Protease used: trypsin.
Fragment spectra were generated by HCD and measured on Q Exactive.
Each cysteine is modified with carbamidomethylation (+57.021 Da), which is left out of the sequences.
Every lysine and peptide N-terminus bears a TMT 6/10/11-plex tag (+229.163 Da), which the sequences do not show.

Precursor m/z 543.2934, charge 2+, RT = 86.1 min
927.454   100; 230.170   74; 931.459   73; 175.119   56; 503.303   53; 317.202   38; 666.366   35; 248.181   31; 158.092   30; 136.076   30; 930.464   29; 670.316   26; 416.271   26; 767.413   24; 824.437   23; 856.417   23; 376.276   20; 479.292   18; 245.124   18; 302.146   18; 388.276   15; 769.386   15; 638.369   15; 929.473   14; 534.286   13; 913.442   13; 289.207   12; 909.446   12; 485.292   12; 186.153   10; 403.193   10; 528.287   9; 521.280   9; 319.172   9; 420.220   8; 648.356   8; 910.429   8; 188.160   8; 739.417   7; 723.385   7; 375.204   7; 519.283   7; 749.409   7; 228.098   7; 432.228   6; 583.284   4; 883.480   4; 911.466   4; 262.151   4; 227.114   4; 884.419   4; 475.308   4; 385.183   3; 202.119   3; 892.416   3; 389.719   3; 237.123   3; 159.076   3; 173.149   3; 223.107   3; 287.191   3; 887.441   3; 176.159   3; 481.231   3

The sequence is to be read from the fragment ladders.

At charge 2+, a precursor m/z of 543.2934 gives a neutral mass of 1084.572 Da.

y series read C-terminus first; origin at water plus a proton (19.018):
y1 175.119: +156.101 = R
y2 262.151: +87.032 = S
y3 319.172: +57.021 = G
y4 420.220: +101.048 = T
y5 583.284: +163.064 = Y
y6 670.316: +87.032 = S
y7 769.386: +99.070 = V
Last y ion to whole peptide (MH+): 316.19 = S with the terminal +229.16

Reading from the N-terminal end, the b series starts at a proton (1.007):
b1 317.202: +316.195 = S with the terminal +229.16
b2 416.271: +99.069 = V
b3 503.303: +87.032 = S
b4 666.366: +163.063 = Y
b5 767.413: +101.047 = T
b6 824.437: +57.024 = G
b7 911.466: +87.029 = S
From: last b ion; to: whole peptide (MH+ - H2O); difference: 156.10 = R

The matching peptide is SVSYTGSR; 1084.572 Da is its calculated mass.

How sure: 99%
Ion assignments: immonium Y (136.08); y1-NH3 (158.09); internal TG (159.08); y1 (175.12); tag ion (230.17); y2-NH3 (245.12); y2 (262.15); a1 (289.21); y3-NH3 (302.15); b1 (317.20); y3 (319.17); a2 (388.28); y4-NH3 (403.19); b2 (416.27); y4 (420.22); a3 (475.31); b3-H2O (485.29); b3 (503.30); precursor-H2O^2+ (534.29); y5 (583.28); a4 (638.37); b4-H2O (648.36); b4 (666.37); y6 (670.32); a5 (739.42); b5-H2O (749.41); b5 (767.41); y7 (769.39); b6 (824.44); b7 (911.47)